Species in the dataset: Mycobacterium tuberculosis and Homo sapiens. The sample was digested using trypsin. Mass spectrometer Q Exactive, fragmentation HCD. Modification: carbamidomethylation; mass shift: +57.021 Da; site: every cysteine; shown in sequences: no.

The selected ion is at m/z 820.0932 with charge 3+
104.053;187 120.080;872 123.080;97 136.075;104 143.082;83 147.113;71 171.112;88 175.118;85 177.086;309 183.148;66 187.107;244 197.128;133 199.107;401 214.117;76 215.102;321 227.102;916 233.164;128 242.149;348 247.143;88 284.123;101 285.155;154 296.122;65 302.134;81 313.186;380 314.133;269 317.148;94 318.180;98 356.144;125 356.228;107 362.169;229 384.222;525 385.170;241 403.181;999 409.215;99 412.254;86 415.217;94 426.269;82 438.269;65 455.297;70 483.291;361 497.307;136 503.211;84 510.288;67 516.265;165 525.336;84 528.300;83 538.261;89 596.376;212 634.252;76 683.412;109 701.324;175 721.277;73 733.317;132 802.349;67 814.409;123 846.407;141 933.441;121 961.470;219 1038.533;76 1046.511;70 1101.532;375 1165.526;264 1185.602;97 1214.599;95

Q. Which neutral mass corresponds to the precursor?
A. Take the m/z, subtract 1.00728, multiply what remains by 3, and you get 2457.258 Da.

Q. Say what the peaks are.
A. 403.181 y4, 227.102 internal-PE, 120.080 Imm-F, 384.222 b5, 199.107 internal-PE-28, 313.186 b4, 483.291 b6, 242.149 b3, 177.086 y2, 314.133 internal-SPE, 187.107 internal-SV, 385.170 y4-18, 596.376 b7, 104.053 Imm-M, 516.265 y5, 733.317 internal-PEEFMV, 356.144 internal-PEE, 814.409 parent-17^3+, 683.412 b8, 356.228 a5, 284.123 internal-DSV-18, 1185.602 b12, 415.217 internal-LDSV, 171.112 internal-AV, 503.211 internal-PEEF, 143.082 b2, 302.134 internal-DSV, 634.252 internal-PEEFM, 1038.533 b11, 455.297 a6, 296.122 internal-SPE-18

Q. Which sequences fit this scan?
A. AAVAAVLSPEEFMVLLDSVLPESA (prob. 99%)

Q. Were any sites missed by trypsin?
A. Missed sites: 0.

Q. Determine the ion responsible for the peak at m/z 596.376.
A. The peak at m/z 596.376 comes from b7, that is, the first 7 residues (AAVAAVL), charge 1+.

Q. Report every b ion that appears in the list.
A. b2, b3, b4, b5, b6, b7, b8, b11 and b12.